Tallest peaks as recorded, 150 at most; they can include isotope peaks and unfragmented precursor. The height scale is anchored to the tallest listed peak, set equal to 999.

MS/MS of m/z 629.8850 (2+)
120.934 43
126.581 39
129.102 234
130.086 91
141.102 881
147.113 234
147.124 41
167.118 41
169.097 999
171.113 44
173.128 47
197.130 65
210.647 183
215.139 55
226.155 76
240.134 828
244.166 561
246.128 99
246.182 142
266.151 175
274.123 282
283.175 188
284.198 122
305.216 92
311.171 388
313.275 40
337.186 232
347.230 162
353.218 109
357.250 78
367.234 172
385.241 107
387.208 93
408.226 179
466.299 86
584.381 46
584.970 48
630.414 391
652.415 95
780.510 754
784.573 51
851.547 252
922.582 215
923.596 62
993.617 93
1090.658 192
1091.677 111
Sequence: (+26)-AAPAAAPVARPLK
Probability: 0.80
Neutral mass: 1257.755 Da
Fragment ions: y1-H2O 129.102; y1-NH3 130.086; a2 141.102; y1 147.113; b2 169.097; internal-VA 171.113; internal-PV 197.130; internal-APA 240.134; b3 266.151; internal-APAA 311.171; b4 337.186; y3 357.250; b5 408.226; y5 584.381; y7 780.510; y8 851.547; y9 922.582; y10 993.617; y11 1090.658

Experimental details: The sample was sourced from Cupriavidus necator H16. Sample conditions: strain: Re2058/pCB113 (derived from H16); material: promoter pull-down eluate from crude protein extract; medium: mineral salts medium with canola oil and urea; treatment: promoter DNA pull-down. Enzyme used for proteolysis: trypsin. The mass spectrometer was Q Exactive HF. The software merged each recognised isotope cluster into one peak at charge 1.